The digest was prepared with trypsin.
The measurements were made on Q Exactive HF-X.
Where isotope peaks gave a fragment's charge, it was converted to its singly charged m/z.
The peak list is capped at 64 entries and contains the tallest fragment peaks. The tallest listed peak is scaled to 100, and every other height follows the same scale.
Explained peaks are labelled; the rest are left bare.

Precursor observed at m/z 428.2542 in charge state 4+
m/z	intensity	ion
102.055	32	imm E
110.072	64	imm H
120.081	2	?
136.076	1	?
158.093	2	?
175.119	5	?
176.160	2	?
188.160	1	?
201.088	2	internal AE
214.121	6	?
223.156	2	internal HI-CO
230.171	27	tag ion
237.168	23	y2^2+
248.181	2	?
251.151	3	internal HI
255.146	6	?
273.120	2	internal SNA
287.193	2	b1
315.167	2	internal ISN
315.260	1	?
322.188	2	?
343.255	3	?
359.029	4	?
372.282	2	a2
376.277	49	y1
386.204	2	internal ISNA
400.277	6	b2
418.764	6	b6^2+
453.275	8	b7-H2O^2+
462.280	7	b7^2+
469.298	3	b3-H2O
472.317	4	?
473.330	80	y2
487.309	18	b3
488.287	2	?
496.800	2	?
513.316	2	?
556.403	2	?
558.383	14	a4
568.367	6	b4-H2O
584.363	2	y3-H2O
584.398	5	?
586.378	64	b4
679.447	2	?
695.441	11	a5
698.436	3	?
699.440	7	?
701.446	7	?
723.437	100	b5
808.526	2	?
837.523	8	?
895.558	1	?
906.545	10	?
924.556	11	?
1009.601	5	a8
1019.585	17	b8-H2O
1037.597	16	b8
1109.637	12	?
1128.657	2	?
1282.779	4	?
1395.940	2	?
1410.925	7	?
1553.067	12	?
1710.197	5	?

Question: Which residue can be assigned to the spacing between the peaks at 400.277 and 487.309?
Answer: For a gap of 87.032, the match is serine (S), with residue mass 87.032.

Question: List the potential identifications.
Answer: [+229.1629]-GISVHISNAEPK[+229.1629]
Confidence: near certain

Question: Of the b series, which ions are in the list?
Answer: b1, b2, b3, b4, b5, b6, b7 and b8.

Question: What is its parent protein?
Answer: TAR DNA-binding protein 43 (TARDBP, Q13148), residues 252 to 263.

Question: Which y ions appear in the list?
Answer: y1 and y2.

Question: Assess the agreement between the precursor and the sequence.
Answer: Error 0.0 ppm vs. calculated m/z 428.2542.